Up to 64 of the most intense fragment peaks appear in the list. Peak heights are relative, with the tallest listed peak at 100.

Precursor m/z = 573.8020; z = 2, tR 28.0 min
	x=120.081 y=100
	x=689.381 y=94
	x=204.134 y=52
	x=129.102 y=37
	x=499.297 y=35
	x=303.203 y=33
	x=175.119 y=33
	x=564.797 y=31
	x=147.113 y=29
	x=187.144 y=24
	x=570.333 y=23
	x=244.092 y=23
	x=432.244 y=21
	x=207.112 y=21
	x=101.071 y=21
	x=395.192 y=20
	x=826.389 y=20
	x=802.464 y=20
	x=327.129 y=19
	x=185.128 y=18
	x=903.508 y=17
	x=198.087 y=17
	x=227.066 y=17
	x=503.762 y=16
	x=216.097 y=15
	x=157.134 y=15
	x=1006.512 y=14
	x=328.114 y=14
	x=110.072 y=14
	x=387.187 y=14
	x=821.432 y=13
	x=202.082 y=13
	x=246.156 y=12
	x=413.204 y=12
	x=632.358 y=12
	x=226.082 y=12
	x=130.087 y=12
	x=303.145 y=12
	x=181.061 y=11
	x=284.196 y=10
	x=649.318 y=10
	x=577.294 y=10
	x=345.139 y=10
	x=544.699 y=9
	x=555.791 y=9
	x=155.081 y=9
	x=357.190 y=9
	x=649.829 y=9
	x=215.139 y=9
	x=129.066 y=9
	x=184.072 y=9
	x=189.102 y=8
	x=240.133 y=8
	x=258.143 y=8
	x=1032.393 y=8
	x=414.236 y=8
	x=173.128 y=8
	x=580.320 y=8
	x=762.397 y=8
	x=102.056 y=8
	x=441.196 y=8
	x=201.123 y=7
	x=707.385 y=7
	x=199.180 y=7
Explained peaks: 101.071 is a1, 102.056 is immonium E, 129.102 is y1-H2O, 130.087 is y1-NH3, 147.113 is y1, 173.128 is int SI-CO, 187.144 is int TI-CO, 201.123 is int SI, 204.134 is y2, 215.139 is int TI, 216.097 is a2, 226.082 is b2-H2O, 227.066 is b2-NH3, 240.133 is int IGS-H2O, 244.092 is b2, 258.143 is int IGS, 303.203 is y3, 327.129 is b3-H2O, 328.114 is b3-NH3, 345.139 is b3, 387.187 is int DTIG, 414.236 is y4-H2O, 432.244 is y4, 441.196 is b4-NH3, 564.797 is precursor-H2O(2+), 632.358 is y6, 689.381 is y7, 802.464 is y8, 826.389 is b8-H2O, 903.508 is y9
Hits:
1. QDTIGSIEVGK	0.99
Mods: none
Elemental formula: C48H83N13O19
Error: -2.9 ppm
Explained intensity: 53%
Observed mass: 1145.589 Da

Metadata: Digestion enzyme: trypsin. Which instrument and fragmentation? Q Exactive HF and HCD.